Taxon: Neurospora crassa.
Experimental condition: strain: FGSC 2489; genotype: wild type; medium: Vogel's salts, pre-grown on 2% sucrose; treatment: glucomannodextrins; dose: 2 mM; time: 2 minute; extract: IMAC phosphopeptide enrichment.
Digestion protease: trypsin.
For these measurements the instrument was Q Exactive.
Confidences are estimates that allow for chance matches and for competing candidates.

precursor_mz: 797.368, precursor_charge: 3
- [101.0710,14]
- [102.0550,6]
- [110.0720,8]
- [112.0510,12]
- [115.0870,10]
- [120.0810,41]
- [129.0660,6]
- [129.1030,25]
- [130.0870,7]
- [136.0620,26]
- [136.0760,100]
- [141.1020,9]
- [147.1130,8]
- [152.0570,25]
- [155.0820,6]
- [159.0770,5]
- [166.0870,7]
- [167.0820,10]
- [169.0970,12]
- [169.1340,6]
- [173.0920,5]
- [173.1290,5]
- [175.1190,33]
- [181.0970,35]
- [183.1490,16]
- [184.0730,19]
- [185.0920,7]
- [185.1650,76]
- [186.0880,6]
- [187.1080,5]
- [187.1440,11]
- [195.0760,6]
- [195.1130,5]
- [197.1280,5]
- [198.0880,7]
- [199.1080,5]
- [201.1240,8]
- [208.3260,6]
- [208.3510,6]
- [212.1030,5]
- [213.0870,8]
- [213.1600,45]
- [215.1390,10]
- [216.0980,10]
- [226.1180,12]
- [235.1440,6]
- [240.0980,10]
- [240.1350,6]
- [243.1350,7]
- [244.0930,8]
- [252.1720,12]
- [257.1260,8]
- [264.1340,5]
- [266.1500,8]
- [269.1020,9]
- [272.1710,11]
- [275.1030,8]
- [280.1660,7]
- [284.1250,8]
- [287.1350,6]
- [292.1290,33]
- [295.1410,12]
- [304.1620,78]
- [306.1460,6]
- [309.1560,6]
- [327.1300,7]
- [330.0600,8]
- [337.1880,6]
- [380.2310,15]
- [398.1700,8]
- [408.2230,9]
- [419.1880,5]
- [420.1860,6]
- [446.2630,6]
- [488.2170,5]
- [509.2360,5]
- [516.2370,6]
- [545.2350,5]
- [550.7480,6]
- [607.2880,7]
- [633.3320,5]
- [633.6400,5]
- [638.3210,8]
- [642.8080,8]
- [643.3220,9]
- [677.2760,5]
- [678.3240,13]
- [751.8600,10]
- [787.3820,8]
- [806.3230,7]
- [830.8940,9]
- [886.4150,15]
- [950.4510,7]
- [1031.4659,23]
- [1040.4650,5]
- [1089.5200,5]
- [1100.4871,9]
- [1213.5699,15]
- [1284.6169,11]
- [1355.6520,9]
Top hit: IVYQQSAFAALS(+79.97)PKEEEDER 0.99
Monoisotopic mass: 2389.0839 Da
Share of listed intensity explained: 51%
Bond coverage: 7 of 19
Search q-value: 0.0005
Neutral mass: 2389.082 Da
Peak annotations:
mz,ion
175.12,y1
304.16,y2
419.19,y3
677.28,y5
806.32,y6
1031.47,y8
516.24,y8(2+)
213.16,b2
287.14,y2-17
1100.49,y9-98
550.75,y9-98(2+)
1213.57,y10-98
607.29,y10-98(2+)
1284.62,y11-98
642.81,y11-98(2+)
1355.65,y12-98
678.32,y12-98(2+)
751.86,y13-98(2+)
787.38,y14-98(2+)
830.89,y15-98(2+)
185.17,a2
159.08,internal SA
198.09,internal QS-18
216.10,internal QS
257.13,internal QQ
264.13,internal YQ-28
292.13,internal YQ
306.15,internal SAF
420.19,internal YQQ
101.07,imm(Q)
102.06,imm(E)
120.08,imm(F)
136.08,imm(Y)